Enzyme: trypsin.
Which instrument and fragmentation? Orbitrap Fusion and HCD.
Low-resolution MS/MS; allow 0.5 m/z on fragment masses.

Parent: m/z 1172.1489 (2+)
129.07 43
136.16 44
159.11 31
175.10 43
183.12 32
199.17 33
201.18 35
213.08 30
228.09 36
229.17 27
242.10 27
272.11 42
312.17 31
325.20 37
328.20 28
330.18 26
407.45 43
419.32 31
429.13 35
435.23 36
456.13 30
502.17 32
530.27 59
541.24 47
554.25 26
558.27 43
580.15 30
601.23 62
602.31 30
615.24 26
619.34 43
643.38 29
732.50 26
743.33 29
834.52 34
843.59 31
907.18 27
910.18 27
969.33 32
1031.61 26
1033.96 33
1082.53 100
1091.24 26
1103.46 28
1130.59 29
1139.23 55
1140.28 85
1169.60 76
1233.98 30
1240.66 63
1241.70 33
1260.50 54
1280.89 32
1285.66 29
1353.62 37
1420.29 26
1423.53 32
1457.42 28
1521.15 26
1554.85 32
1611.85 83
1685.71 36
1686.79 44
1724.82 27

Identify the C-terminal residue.
Lysine (K).

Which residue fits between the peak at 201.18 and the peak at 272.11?
The match is alanine (A): gap 70.93, residue mass 71.04.

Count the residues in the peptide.
23 residues long.

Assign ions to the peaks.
[(129.07, "y1-H2O"), (136.16, "imm(Y)"), (183.12, "b2-H2O"), (201.18, "b2"), (242.10, "y2-H2O"), (272.11, "b3"), (435.23, "b4"), (530.27, "b5-H2O"), (601.23, "b6-H2O"), (602.31, "b6-H2O iso1"), (615.24, "y6"), (619.34, "b6"), (732.50, "b7"), (743.33, "y7"), (1082.53, "y10"), (1103.46, "b11"), (1169.60, "y11"), (1240.66, "y12"), (1241.70, "y12 iso1"), (1353.62, "y13"), (1554.85, "y15"), (1611.85, "y16"), (1724.82, "y17")]

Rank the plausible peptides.
1. TVAYIAIGSNLASPLEQVNAALK, 0.99

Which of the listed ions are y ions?
y6, y7, y10, y11, y12, y13, y15, y16 and y17.

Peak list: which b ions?
b2, b3, b4, b6, b7 and b11.

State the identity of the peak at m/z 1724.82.
Assignment for m/z 1724.82: y17, i.e. the last 17 residues (IGSNLASPLEQVNAALK), charge 1+.